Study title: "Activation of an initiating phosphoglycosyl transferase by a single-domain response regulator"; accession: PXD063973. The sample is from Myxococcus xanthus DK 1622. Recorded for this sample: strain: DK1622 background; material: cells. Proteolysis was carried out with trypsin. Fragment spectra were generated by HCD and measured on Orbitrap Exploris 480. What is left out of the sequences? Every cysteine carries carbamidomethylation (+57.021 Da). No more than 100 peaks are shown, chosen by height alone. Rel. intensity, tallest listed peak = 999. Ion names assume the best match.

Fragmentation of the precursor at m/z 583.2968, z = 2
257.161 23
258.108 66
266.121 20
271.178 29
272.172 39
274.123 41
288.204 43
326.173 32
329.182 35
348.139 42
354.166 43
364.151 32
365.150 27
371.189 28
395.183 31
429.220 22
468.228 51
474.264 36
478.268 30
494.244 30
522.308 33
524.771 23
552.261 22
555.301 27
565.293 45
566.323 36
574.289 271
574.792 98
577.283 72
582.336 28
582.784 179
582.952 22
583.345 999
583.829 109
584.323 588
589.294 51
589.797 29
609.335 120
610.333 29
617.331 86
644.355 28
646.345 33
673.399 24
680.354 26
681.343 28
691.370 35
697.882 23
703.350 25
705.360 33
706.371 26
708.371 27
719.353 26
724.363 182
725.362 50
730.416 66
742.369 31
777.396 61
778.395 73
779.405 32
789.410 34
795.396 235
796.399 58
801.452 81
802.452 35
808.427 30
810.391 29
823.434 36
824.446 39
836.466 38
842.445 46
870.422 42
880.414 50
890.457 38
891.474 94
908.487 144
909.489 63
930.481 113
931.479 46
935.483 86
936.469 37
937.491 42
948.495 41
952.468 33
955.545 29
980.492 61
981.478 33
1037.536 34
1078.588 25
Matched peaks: 288.204 y2+; 522.308 y4+; 609.335 y5+; 724.363 y6+; 795.396 y7+; 908.487 y8+; 1037.536 y9+; 258.108 b2+; 371.189 b3+; 271.178 y2-NH3+; 777.396 y7-H2O+; 890.457 y8-H2O+; 891.474 y8-NH3+; 354.166 b3-NH3+; 574.289 precursor-H2O++; 574.792 precursor-H2O++ isotope; 610.333 y5+ isotope; 725.362 y6+ isotope; 796.399 y7+ isotope; 909.489 y8+ isotope
Matches:
* QEIADSFSIR 99%
Modified residues: none | Formula: C50H80N14O18 | Monoisotopic mass: 1164.5775 Da | Precursor error: +1.3 ppm | Bond coverage: 7 of 9 | Species: Myxococcus xanthus | Precursor neutral mass: 1164.579 Da